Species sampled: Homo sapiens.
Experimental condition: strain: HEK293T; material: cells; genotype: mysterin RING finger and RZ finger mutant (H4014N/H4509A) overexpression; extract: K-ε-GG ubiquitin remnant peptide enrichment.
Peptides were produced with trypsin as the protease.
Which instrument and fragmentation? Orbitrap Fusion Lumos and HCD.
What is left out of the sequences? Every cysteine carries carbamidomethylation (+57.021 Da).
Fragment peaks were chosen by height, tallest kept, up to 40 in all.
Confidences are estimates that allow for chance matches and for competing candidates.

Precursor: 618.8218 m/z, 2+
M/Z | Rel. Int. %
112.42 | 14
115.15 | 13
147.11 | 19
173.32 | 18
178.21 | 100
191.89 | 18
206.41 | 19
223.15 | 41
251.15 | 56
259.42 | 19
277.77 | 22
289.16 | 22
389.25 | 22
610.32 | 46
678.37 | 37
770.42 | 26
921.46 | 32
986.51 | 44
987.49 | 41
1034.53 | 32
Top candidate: HLTDAYFK[GG]K [highly likely]
Modified residues: a diglycine remnant of ubiquitin on K8
Calculated mass: 1235.6299 Da
Precursor mass error: -0.7 ppm
Ion assignments: y1 at 147.11 | y2 at 389.25 | y5 at 770.42 | b2 at 251.15 | a2 at 223.15